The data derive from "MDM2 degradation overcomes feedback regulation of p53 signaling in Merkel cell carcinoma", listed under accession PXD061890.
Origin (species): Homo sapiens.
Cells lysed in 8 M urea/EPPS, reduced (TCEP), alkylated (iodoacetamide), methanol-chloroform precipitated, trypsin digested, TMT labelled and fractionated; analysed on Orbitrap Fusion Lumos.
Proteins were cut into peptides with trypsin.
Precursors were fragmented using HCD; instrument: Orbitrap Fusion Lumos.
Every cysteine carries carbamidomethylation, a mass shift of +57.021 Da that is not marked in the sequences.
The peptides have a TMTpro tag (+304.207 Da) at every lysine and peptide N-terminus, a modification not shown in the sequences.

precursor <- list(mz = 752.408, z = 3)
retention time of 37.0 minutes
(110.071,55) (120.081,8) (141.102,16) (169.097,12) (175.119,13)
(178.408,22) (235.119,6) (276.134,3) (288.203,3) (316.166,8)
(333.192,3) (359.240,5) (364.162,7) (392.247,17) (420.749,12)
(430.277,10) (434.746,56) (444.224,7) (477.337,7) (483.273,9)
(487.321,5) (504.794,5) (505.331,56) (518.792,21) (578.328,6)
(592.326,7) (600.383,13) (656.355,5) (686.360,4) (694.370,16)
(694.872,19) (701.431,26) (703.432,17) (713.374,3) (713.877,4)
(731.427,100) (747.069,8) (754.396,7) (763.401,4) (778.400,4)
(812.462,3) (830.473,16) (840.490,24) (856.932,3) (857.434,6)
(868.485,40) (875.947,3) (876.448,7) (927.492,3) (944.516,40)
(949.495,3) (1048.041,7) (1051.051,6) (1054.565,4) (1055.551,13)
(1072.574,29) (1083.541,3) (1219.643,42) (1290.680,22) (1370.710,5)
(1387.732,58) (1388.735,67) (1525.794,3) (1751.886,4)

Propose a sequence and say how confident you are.
SLPEHPAFQNETGIAALR - firm, 99%

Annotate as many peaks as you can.
110.07 Imm-H, 120.08 Imm-F, 141.10 int(PA-28), 169.10 int(PA), 175.12 y1, 235.12 int(HP), 276.13 int(FQ), 288.20 y2, 316.17 int(PAF), 359.24 y3, 364.16 int(PEH), 392.25 b1, 430.28 y4, 434.75 b5^2, 444.22 int(PAFQ), 477.34 a2, 483.27 b6^2, 487.32 b2-18, 505.33 b2, 518.79 b7^2, 592.33 b8^2, 600.38 y6, 656.36 b9^2, 694.37 y13^2, 694.87 y13^2 isotope, 701.43 y7, 703.43 a4, 713.37 b10^2, 713.88 b10^2 isotope, 731.43 b4, 812.46 y8-18, 830.47 y8, 840.49 a5, 856.93 b13^2, 857.43 b13^2 isotope, 868.49 b5, 875.95 y16^2, 927.49 y9-17, 944.52 y9, 1054.57 y10-18, 1055.55 y10-17, 1072.57 y10, 1219.64 y11, 1290.68 y12, 1370.71 y13-17, 1387.73 y13, 1388.74 y13 isotope

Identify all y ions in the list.
y1, y2, y3, y4, y6, y7, y8, y9, y10, y11, y12, y13 and y16.

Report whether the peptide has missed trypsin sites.
The peptide contains none.

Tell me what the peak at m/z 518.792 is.
At m/z 518.792: b7^2, corresponding to the first 7 residues (SLPEHPA), charge 2+.

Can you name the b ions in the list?
b1, b2, b4, b5, b6, b7, b8, b9, b10 and b13.